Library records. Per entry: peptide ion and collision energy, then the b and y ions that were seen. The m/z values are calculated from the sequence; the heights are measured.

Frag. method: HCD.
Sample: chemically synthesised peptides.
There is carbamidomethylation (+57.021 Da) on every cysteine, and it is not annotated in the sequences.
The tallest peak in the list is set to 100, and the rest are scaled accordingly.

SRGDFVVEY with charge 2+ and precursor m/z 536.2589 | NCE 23
182.0812  48% <y1>
244.1404  1% <b2>
311.1237  22% <y2>
331.6665  4% <b6^2>
381.2007  13% <b7^2>
410.1922  7% <y3>
416.1888  1% <b4>
445.7220  13% <b8^2>
509.2606  1% <y4>
563.2573  4% <b5>
662.3256  51% <b6>
761.3940  100% <b7>
890.4366  74% <b8>

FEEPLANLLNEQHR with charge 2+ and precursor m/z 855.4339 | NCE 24
175.1190  6% <y1>
277.1183  15% <b2>
312.1779  5% <y2>
406.1609  9% <b3>
440.2365  5% <y3>
503.2137  3% <b4>
512.2701  1% <y8^2>
547.7887  3% <y9^2>
569.2791  4% <y4>
604.3307  1% <y10^2>
616.2977  4% <b5>
652.8571  100% <y11^2>
683.3220  15% <y5>
687.3348  9% <b6>
717.3784  23% <y12^2>
781.8997  3% <y13^2>
796.4060  17% <y6>
801.3777  3% <b7>
909.4901  10% <y7>
914.4618  5% <b8>
1023.5330  22% <y8>
1027.5459  3% <b9>
1094.5702  16% <y9>
1141.5887  1% <b10>
1207.6542  3% <y10>
1270.6313  1% <b11>
1304.7069  18% <y11>
1398.6899  1% <b12>
1433.7495  3% <y12>
1535.7489  2% <b13>

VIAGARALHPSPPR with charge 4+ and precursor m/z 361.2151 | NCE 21
175.1190  1% <y1>
185.1159  1% <y3^2>
213.1598  5% <b2>
272.1717  1% <y2>
277.1583  36% <y5^2>
345.6877  1% <y6^2>
358.5453  1% <b11^3>
369.2245  13% <y3>
386.8879  3% <y11^3>
410.5669  100% <y12^3>
445.2720  1% <b9^2>
448.2616  56% <y13^3>
456.2565  6% <y4>
553.3093  18% <y5>
579.8282  4% <y11^2>
615.3467  4% <y12^2>
752.4777  2% <b8>

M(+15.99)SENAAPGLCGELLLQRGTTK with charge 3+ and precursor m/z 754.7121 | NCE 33
147.1128  3% <y1>
235.0747  20% <b2>
248.1605  4% <y2>
349.2082  1% <y3>
364.1173  10% <b3>
402.2403  1% <y7^2>
406.2296  3% <y4>
458.7823  1% <y8^2>
478.1602  3% <b4>
515.3244  2% <y9^2>
549.1973  9% <b5>
562.3307  4% <y5>
608.3564  1% <y11^2>
620.2344  3% <b6>
688.3718  7% <y12^2>
690.3893  9% <y6>
744.9138  4% <y13^2>
773.4245  8% <y14^2>
803.4734  14% <y7>
821.9509  100% <y15^2>
857.4694  21% <y16^2>
892.9880  5% <y17^2>
916.5574  10% <y8>
950.0095  5% <y18^2>
1014.5308  2% <y19^2>
1029.6415  8% <y9>
1058.0468  1% <y20^2>
1058.5117  2% <b20^2>
1158.6841  2% <y10>
1215.7056  11% <y11>
1375.7362  9% <y12>
1488.8203  1% <y13>
1545.8418  3% <y14>
1642.8945  8% <y15>

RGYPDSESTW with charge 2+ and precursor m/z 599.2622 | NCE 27
205.0972  75% <y1>
214.1299  1% <b2>
306.1448  35% <y2>
338.6561  2% <b6^2>
377.1932  13% <b3>
393.1768  4% <y3>
403.1774  3% <b7^2>
446.6934  1% <b8^2>
522.2195  1% <y4>
589.2729  17% <b5>
609.2515  1% <y5>
676.3049  11% <b6>
805.3475  52% <b7>
821.3312  4% <y7>
892.3795  46% <b8>
993.4272  100% <b9>

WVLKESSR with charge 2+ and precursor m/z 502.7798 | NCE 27
175.1190  3% <y1>
262.1510  1% <y2>
286.1550  43% <b2>
303.6639  3% <y5^2>
349.1830  8% <y3>
360.2060  27% <y6^2>
399.2391  6% <b3>
409.7402  17% <y7^2>
478.2256  27% <y4>
527.3340  1% <b4>
606.3206  33% <y5>
656.3766  2% <b5>
719.4046  100% <y6>
818.4730  11% <y7>